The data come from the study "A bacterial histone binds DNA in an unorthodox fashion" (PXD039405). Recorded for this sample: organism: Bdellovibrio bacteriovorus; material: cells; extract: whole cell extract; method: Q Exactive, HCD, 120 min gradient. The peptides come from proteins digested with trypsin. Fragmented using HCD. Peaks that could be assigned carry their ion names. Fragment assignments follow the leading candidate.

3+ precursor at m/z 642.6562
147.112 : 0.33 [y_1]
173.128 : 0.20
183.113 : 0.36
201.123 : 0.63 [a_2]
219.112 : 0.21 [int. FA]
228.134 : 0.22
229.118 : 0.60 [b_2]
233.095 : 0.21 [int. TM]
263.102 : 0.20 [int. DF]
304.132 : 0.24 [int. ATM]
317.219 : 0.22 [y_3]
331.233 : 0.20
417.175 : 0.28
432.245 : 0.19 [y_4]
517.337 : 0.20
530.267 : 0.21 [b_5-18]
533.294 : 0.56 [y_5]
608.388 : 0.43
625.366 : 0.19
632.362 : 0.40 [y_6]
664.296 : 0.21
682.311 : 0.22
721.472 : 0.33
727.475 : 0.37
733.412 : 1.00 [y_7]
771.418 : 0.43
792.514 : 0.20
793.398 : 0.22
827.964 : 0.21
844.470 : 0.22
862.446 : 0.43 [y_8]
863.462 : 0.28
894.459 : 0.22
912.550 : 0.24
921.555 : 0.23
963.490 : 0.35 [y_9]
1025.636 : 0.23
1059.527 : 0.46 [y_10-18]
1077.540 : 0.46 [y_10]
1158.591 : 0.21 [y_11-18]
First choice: IDFATMAVNTETVTDAVK
Confidence: very strong
PTMs: none
Chemical formula: C83H136N20O30S
Mass error: +0.8 ppm
Intensity explained: 55%
Taxon: Bdellovibrio bacteriovorus
Order not fixed by the main ion series: I1-D2, F3-V8, A16-V17